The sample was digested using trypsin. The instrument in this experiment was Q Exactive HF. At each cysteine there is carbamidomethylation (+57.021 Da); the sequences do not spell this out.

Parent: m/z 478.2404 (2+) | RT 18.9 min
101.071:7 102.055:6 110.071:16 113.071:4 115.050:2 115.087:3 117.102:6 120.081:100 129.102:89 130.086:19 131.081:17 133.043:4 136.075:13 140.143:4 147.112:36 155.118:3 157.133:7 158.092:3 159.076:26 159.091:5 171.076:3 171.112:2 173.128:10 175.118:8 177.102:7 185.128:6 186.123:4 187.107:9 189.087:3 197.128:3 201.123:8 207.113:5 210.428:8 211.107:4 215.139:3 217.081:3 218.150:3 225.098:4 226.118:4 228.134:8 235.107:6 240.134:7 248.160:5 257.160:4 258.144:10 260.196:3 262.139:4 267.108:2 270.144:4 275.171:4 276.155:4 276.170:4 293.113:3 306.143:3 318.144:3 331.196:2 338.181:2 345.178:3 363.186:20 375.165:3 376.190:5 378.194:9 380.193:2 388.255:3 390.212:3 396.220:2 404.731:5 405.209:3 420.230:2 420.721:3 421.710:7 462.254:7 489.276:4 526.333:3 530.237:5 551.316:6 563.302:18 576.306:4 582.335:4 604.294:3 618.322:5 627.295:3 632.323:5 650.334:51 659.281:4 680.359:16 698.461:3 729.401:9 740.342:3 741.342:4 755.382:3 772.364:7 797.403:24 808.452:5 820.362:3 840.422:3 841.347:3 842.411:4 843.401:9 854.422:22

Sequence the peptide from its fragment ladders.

The neutral mass calculated from the precursor m/z 478.2404 and charge 2+ is 954.466 Da.

y series (read from the C-terminus; start 19.018, water plus a proton):
y1 147.112: +128.094 = K
y2 276.155: +129.043 = E
y3 363.186: +87.031 = S
y4 462.254: +99.068 = V
y5 563.302: +101.048 = T
y6 650.334: +87.032 = S
y7 797.403: +147.069 = F
y8 854.422: +57.019 = G
From the end of the y ladder to the whole peptide (MH+): 101.05 = T

b series, read from the N-terminus, beginning at a proton (1.007):
b2 159.076: +158.069 = a gap that fits A + S, or G + T (order open)
b3 306.143: +147.067 = F

Spectrum assigned to TGFSTVSEK (calc. 954.466 Da).

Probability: 0.99
Fragment assignments: 147.112 (y1 +K) | 276.155 (y2 +E) | 363.186 (y3 +S) | 462.254 (y4 +V) | 563.302 (y5 +T) | 650.334 (y6 +S) | 797.403 (y7 +F) | 854.422 (y8 +G) | 159.076 (b2 +TG) | 306.143 (b3 +F) | 129.102 (y1-H2O) | 130.086 (y1-NH3) | 258.144 (y2-H2O) | 345.178 (y3-H2O) | 632.323 (y6-H2O) | 375.165 (b4-H2O) | 131.081 (a2) | 171.076 (internal-ST-H2O) | 173.128 (internal-TV-CO) | 187.107 (internal-VS) | 189.087 (internal-ST) | 201.123 (internal-TV) | 207.113 (internal-FS-CO) | 217.081 (internal-SE) | 235.107 (internal-FS) | 102.055 (Imm-E) | 120.081 (Imm-F)